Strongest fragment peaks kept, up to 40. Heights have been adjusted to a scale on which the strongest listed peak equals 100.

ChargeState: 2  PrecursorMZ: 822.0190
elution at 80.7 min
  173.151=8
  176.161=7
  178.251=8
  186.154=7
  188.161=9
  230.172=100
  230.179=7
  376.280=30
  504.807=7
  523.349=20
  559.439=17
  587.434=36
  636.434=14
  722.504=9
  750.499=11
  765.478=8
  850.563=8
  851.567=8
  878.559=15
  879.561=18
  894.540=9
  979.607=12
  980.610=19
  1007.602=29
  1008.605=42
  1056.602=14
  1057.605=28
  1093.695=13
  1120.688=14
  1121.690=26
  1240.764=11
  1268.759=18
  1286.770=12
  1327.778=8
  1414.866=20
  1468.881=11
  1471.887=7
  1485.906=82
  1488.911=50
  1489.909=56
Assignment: [TMT6plex]-K[TMT6plex]YQELFK[TMT6plex] 0.99
PTMs: a TMT 6/10/11-plex tag on the N-terminus, a TMT 6/10/11-plex tag on K1 and a TMT 6/10/11-plex tag on K7
Elemental formula: C70[13C]12H130N13[15N]3O18
Calculated mass: 1642.0063 Da
Precursor mass error: +10.5 ppm
Bonds covered: 6 of 6
From protein: Extracellular ligand-binding receptor (Dhaf_4926, B8G0I4)
Location: 308-314
Species: Desulfitobacterium hafniense
Neutral mass: 1642.023 Da
Assigned peaks: {"cleaved tag": 230.172, "y1": 376.280, "y2": 523.349, "a1": 559.439, "b1": 587.434, "y3": 636.434, "a2": 722.504, "b2": 750.499, "y4": 765.478, "a3": 850.563, "a3 isotope": 851.567, "b3": 878.559, "a4": 979.607, "b4": 1007.602, "y6": 1056.602, "b5": 1120.688}

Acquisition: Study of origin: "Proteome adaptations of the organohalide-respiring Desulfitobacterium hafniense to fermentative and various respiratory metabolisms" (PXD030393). Sample source (organism): Desulfitobacterium hafniense DCB-2. Recorded for this sample: strain: DCB-2; material: cells; extract: OFF-Gel peptide fraction; fraction: 11. enzyme=trypsin. The instrument in this experiment was Orbitrap Fusion Lumos; ions were fragmented by HCD.